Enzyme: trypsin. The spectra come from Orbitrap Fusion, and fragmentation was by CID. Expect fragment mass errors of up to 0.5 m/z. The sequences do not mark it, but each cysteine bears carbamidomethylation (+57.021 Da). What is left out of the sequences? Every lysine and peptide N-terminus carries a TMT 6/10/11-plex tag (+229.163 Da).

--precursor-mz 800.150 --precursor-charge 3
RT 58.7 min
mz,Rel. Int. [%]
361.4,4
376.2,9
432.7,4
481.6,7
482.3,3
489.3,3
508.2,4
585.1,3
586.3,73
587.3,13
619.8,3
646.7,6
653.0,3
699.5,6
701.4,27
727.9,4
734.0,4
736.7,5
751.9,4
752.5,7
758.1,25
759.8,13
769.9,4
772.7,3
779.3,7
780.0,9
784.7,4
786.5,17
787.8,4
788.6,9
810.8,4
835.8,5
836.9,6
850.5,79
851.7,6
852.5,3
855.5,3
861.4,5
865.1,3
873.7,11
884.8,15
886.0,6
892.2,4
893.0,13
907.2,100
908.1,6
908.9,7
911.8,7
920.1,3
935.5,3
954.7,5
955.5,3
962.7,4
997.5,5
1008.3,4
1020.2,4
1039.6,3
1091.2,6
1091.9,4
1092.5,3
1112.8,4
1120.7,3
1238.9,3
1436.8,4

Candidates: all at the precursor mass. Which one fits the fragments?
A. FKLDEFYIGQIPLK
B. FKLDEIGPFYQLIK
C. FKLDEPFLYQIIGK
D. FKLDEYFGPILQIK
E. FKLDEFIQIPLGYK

FKLDEFYIGQIPLK, candidate A.

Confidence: confident, 99%
Fragment matches:
376.2 → y1
489.3 → y2
586.3 → y3
587.3 → y3 isotope
619.8 → b6++
699.5 → y4
701.4 → b7++
758.1 → b8++
786.5 → b9++
850.5 → b10++
907.2 → b11++
1436.8 → y10